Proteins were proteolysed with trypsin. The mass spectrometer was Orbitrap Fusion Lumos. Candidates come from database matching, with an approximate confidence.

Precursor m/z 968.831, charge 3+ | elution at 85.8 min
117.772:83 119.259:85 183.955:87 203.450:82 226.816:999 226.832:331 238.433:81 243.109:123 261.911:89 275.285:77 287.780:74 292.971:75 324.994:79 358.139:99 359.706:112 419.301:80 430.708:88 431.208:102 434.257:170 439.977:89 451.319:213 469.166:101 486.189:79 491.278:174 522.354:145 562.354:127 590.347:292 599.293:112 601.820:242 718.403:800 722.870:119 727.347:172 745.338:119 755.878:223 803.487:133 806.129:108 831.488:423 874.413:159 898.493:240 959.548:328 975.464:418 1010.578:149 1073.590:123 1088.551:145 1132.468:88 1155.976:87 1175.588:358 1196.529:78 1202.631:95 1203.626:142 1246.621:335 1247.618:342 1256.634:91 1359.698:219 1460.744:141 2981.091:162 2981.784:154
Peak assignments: b4 (718.403), b5 (831.488), y7 (975.464), y9 (1175.588), y10 M+1 (1247.618), y10 (1246.621), b6 (959.548), b3 (590.347), y11 (1359.698), b2 (491.278), y5 (727.347), b1 (434.257), y6 (874.413), y8 (1088.551), y12 (1460.744), a3 (562.354), internal QN (243.109), b7 (1073.590), y4 (599.293), b8 (1202.631)
Best candidate: (tmtpro)-EGVQIQNENQTLASITFQNYFR
Confidence: firm, 99%
Competing matches: -
Modified residues: a TMTpro tag on the N-terminus
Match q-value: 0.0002
Measured neutral mass: 2903.471 Da